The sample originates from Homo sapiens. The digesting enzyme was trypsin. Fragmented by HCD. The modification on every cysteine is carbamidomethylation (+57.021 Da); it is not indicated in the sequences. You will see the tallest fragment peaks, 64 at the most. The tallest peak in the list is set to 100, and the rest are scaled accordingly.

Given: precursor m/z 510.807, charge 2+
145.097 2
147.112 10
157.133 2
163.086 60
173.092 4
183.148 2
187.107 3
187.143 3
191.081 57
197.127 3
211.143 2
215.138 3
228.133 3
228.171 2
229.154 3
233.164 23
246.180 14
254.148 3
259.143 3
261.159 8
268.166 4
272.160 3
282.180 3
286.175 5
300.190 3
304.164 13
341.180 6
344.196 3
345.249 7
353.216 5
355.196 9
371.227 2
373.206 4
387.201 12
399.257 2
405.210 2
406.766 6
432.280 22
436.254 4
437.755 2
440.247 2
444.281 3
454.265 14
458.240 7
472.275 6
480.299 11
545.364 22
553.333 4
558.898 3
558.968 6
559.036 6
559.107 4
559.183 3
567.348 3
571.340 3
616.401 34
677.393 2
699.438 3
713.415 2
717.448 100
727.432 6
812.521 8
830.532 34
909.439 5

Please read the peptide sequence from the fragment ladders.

Precursor m/z 510.807, charge 2+, neutral mass 1019.599 Da.

From a start of water plus a proton (19.018), the y ions read from the C-terminal end:
y1 147.112: +128.094 = K
y2 246.180: +99.068 = V
y3 345.249: +99.069 = V
y4 432.280: +87.031 = S
y5 545.364: +113.084 = L/I
y6 616.401: +71.037 = A
y7 717.448: +101.047 = T
y8 830.532: +113.084 = L/I
Taking the last y ion from MH+ leaves 190.07 = F with the terminal +43.01

The b series goes from the N-terminus, and its starting value is a proton (1.007):
b1 191.081: +190.074 = F with the terminal +43.01
b2 304.164: +113.083 = L/I
b3 405.210: +101.046 = T

It matches [+43.0058]-FLTAISVVK, which is 1019.602 Da by calculation. The mass differences alone cannot distinguish L from I.

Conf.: 99%
Fragment ions: TA-28 internal = 145.097; y1 = 147.112; a1 = 163.086; TA internal = 173.092; SV internal = 187.107; LT-28 internal = 187.143; b1 = 191.081; LT-18 internal = 197.127; LT internal = 215.138; y2-18 = 228.171; y2-17 = 229.154; y2 = 246.180; AIS-18 internal = 254.148; LTA-18 internal = 268.166; AIS internal = 272.160; LTA internal = 286.175; y6-17^2 = 300.190; b2 = 304.164; y3 = 345.249; AISV internal = 371.227; TAIS internal = 373.206; b3-18 = 387.201; LTAI internal = 399.257; b3 = 405.210; y8-18^2 = 406.766; y4 = 432.280; b4-18 = 458.240; y5 = 545.364; y6 = 616.401; y7-18 = 699.438; y7 = 717.448; y8-18 = 812.521; y8 = 830.532